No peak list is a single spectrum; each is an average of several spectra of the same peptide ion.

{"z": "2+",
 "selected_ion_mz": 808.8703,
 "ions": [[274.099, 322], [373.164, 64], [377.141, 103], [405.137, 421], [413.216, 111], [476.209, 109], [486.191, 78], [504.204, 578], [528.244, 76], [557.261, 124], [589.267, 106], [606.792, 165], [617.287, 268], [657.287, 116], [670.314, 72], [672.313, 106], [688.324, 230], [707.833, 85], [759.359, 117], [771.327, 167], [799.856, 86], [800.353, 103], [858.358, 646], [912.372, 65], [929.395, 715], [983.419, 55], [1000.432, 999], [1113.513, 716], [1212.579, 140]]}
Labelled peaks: 274.099: b3, 377.141: a4, 405.137: b4, 413.216: y3, 476.209: a5, 486.191: b5-H2O, 504.204: b5, 528.244: y4, 557.261: y10^2+, 606.792: y11^2+, 617.287: b6, 657.287: y5, 670.314: b7-H2O, 672.313: y12^2+, 688.324: b7, 707.833: y13^2+, 759.359: b8, 771.327: y6, 799.856: precursor-H2O^2+, 800.353: precursor-NH3^2+, 858.358: y7, 912.372: y8-NH3, 929.395: y8, 1000.432: y9, 1113.513: y10, 1212.579: y11
What it could be: {"SDAMVLAASNEDHTR": 0.99}
PTMs: none | Chemical formula: C64H105N21O26S | Share of listed intensity explained: 97% | Backbone bonds with an ion: 11 of 14

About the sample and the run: Organism(s): Zea mays. Fragmentation = CID.